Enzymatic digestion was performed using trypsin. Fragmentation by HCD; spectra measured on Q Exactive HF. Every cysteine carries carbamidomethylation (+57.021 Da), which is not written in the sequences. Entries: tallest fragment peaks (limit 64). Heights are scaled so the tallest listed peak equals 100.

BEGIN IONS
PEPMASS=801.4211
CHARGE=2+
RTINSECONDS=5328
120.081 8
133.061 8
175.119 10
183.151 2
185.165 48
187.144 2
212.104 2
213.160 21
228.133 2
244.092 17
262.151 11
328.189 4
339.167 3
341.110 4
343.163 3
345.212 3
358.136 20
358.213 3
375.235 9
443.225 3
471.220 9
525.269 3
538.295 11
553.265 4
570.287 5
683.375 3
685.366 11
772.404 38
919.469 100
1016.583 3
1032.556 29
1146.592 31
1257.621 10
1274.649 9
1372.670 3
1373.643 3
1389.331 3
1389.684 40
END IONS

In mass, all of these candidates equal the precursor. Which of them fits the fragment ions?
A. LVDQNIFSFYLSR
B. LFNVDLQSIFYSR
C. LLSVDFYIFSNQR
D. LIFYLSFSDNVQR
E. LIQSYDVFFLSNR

A, which is LVDQNIFSFYLSR. Totals of matched b and y ions: 15 for A, 4 for B, 1 for C, 1 for D and 1 for E.

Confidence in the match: secure, 99%
Peaks accounted for: {"imm. F": 120.08, "y1": 175.12, "a2": 185.17, "b2": 213.16, "internal NI": 228.13, "internal DQ": 244.09, "y2": 262.15, "b3": 328.19, "internal VDQ": 343.16, "internal DQN": 358.14, "y3-NH3": 358.21, "y3": 375.24, "internal DQNI": 471.22, "y4": 538.30, "b5-NH3": 553.27, "b5": 570.29, "b6": 683.38, "y5": 685.37, "y6": 772.40, "y7": 919.47, "y8": 1032.56, "y9": 1146.59, "y10-NH3": 1257.62, "y10": 1274.65, "y11-NH3": 1372.67, "y11": 1389.68}